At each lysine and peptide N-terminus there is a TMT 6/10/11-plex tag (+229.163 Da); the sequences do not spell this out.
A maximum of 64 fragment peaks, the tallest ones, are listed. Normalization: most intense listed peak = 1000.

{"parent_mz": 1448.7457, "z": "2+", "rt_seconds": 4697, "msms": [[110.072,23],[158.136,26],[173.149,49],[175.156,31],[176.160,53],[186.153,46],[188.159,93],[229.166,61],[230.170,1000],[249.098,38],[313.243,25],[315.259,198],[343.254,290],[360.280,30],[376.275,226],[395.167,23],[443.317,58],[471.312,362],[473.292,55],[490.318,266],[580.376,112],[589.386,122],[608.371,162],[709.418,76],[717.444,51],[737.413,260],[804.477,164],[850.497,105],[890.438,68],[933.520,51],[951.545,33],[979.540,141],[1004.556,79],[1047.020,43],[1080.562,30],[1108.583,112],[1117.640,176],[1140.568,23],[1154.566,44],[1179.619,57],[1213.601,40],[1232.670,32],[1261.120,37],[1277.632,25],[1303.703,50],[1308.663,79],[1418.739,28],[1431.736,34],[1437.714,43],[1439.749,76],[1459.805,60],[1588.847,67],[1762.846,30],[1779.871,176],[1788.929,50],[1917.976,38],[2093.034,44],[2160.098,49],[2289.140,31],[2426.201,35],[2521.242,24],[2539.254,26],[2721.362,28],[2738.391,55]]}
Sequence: LQHELEEAEERADIAESQVNK - 0.50; alternatively IQHELEEAEERADIAESQVNK - 0.50
Precursor neutral mass: 2895.477 Da
Ions assigned (top candidate):
* 230.170 = intact tag
* 471.312 = b2
* 343.254 = b1
* 490.318 = y2
* 737.413 = b4
* 376.275 = y1
* 315.259 = a1
* 1117.640 = y8
* 1779.871 = b13
* 804.477 = y5
* 608.371 = b3
* 979.540 = b6
* 589.386 = y3
* 1108.583 = b7
* 580.376 = a3
* 850.497 = b5
* 1308.663 = b9
* 1004.556 = y7
* 709.418 = a4
* 1439.749 = prec-H2O²⁺
* 890.438 = b13²⁺
* 1588.847 = y12
* 1459.805 = y11
* 443.317 = a2
* 1179.619 = b8
* 473.292 = y2-NH3
* 717.444 = y4
* 933.520 = y6
* 1788.929 = y14
* 1303.703 = y10
* 2160.098 = y17
* 1154.566 = b18²⁺
* 2093.034 = b16
* 1437.714 = b10
* 1047.020 = b16²⁺
* 1213.601 = y19²⁺
* 1917.976 = y15
* 1261.120 = b20²⁺
* 2426.201 = y19
* 951.545 = a6
* 1232.670 = y9
* 2289.140 = y18
* 1762.846 = b13-NH3
* 1277.632 = y20²⁺
* 2521.242 = b20
* 395.167 = int(QHE)
* 110.072 = imm. H

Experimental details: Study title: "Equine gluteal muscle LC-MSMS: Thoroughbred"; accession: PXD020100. The sample comes from Equus caballus. The sample: strain: Thoroughbred; material: gluteus medius muscle; mixed groups: 5 RER-susceptible and 5 control horses in one TMT11 multiplex. Proteins were digested with trypsin. The instrument was Q Exactive HF.